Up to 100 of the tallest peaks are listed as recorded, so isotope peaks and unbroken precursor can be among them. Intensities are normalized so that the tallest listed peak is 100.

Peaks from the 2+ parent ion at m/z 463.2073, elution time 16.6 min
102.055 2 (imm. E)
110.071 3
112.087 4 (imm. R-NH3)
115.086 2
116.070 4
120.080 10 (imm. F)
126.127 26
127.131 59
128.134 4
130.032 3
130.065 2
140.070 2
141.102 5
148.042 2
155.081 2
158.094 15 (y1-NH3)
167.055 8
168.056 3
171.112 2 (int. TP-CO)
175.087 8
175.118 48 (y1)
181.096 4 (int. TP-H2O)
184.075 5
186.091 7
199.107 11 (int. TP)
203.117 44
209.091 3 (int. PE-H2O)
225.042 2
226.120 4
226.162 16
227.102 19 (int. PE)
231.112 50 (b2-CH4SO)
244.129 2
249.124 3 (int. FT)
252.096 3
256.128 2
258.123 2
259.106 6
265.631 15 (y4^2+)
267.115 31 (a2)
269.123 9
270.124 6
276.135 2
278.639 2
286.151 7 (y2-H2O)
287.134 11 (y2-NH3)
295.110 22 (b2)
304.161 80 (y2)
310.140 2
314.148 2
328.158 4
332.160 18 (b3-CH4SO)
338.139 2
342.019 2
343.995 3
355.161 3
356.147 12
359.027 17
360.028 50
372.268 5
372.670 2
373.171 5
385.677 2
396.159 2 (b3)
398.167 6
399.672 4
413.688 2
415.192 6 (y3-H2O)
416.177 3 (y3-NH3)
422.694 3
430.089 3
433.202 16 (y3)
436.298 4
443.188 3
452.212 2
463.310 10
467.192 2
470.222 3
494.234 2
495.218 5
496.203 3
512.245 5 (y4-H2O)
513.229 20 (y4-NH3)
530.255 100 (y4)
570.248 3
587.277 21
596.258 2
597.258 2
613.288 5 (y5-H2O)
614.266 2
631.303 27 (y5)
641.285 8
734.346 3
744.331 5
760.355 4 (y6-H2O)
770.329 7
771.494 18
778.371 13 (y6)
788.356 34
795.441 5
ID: M(+15.99)FTPEER (99%)
Modifications: oxidation on M1 | Formula: C39H60N10O14S | Monoisotopic mass: 924.4011 Da | Intensity explained: 52% | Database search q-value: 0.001 | Source protein: Nucleotidyltransferase domain-containing protein (KCV87_32920, A0AA45L6C0) | Protein positions: 1-7 | Observed mass: 924.400 Da | Order not fixed by the main ion series: none

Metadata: The material is from Actinosynnema pretiosum. Conditions of this sample: strain: ATCC 31280; material: mycelium cell lysate; genotype: wild type; extract: photoaffinity probe pull-down, streptavidin enrichment; tmt mix: dead-YNE control probe (126) and QG-YNE AP-3 probe (127). For digestion, trypsin was used. Instrument and fragmentation method: Orbitrap Fusion Lumos, HCD.